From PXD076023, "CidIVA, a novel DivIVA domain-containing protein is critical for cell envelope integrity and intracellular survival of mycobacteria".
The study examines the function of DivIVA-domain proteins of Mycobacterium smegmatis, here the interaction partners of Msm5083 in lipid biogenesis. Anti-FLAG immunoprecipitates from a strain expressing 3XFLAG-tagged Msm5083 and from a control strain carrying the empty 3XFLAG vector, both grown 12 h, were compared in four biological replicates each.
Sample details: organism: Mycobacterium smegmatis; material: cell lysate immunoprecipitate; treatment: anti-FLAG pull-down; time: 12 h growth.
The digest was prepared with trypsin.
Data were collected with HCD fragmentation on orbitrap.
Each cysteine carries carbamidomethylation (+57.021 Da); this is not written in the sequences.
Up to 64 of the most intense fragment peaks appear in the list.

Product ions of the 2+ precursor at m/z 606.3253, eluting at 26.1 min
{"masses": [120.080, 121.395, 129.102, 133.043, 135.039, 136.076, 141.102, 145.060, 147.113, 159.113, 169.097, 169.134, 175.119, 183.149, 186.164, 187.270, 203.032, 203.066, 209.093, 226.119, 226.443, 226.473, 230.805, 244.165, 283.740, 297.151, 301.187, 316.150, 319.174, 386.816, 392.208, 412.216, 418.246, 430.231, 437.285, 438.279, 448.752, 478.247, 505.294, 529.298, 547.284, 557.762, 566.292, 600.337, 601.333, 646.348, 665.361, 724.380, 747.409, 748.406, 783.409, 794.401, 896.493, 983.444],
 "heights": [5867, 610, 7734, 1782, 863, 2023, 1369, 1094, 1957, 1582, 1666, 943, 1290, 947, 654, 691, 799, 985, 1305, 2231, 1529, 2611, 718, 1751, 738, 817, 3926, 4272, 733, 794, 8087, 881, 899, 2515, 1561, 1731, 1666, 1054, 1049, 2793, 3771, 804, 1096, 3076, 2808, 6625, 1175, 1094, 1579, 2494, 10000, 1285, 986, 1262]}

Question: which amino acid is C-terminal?
R (arginine).

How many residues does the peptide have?
Number of residues: 11.

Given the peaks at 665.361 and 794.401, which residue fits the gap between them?
Here the gap is 129.040, a match for glutamate (E) with its residue mass of 129.043.

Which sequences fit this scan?
SDLIHVEVSGR
Confidence: very high

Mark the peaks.
175.119 y1, 319.174 y3, 418.246 y4, 547.284 y5, 646.348 y6, 783.409 y7, 392.208 y7^2, 896.493 y8, 448.752 y8^2, 505.294 y9^2, 203.066 b2, 316.150 b3, 566.292 b5, 665.361 b6, 794.401 b7

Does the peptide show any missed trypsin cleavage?
Zero.

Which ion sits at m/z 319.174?
Identity of m/z 319.174: y3 - the last 3 residues (SGR), charge 1+.